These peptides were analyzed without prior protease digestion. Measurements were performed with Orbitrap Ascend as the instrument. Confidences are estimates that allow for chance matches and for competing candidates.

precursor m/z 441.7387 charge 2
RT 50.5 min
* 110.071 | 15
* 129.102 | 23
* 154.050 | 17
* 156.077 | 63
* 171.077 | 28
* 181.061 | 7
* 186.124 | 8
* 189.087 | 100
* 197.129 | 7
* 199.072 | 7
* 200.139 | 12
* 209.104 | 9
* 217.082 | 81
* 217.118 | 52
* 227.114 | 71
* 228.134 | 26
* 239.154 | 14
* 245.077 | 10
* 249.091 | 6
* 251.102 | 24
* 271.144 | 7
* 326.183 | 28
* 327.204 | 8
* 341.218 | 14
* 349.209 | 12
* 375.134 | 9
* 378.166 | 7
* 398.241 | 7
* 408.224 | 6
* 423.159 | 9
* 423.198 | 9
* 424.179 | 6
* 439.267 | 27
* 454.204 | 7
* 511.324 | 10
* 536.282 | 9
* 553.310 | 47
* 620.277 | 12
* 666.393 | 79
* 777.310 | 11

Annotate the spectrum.
189.087 = a2, 217.082 = b2, 666.393 = y6, 227.114 = y2, 156.077 = y1, 553.310 = y5, 326.183 = y3, 439.267 = y4, 228.134 = int. LN, 110.071 = imm. H, 341.218 = int. LNL, 200.139 = int. LN-CO, 209.104 = y2-H2O, 536.282 = y5-NH3, 327.204 = int. NLV, 398.241 = int. NLVA, 199.072 = b2-H2O

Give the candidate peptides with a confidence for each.
SELNLVAH
Estimated confidence: very strong

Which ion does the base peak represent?
Assignment for m/z 189.087: a2, i.e. the first 2 residues (SE), charge 1+, minus CO.